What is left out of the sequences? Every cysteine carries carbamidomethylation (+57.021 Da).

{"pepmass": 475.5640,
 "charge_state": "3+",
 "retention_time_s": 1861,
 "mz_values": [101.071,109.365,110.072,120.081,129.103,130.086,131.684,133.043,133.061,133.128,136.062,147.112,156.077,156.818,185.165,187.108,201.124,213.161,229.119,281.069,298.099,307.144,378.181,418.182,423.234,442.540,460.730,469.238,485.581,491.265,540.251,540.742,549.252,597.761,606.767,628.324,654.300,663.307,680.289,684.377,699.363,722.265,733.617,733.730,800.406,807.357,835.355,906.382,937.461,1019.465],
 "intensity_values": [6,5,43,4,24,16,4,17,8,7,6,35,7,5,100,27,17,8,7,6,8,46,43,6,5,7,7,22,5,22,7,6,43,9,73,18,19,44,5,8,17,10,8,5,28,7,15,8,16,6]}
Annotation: 110.072 imm. H; 129.103 y1-H2O; 130.086 y1-NH3; 133.043 imm. C(cam); 147.112 y1; 185.165 a2; 201.124 int. ID-CO; 213.161 b2; 229.119 int. ID; 298.099 int. CH; 307.144 y2; 378.181 y3; 423.234 int. TAHI; 442.540 y11^3; 460.730 y8-NH3^2; 469.238 y8^2; 491.265 y4; 540.251 y9-H2O^2; 540.742 y9-NH3^2; 549.252 y9^2; 597.761 y10-H2O^2; 606.767 y10^2; 628.324 y5; 654.300 y11-H2O^2; 663.307 y11^2; 699.363 y6; 800.406 y7; 937.461 y8
Best candidate: VIDCHTAHIACK, probability 50% or VLDCHTAHIACK, probability 50%
Precursor neutral mass: 1423.670 Da

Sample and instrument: Origin (species): Homo sapiens. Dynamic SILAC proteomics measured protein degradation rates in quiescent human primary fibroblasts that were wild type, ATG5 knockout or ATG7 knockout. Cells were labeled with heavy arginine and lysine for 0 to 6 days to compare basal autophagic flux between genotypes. The sample: strain: HCA2-hTert; material: primary fibroblasts; genotype: wild type; treatment: heavy SILAC labeling (13C6 Arg, 13C6 Lys); time: 4 days of labeling; medium: SILAC MEM with 15% dialyzed FBS; setting: confluent quiescent culture; fraction: 5. Peptides were fragmented with HCD.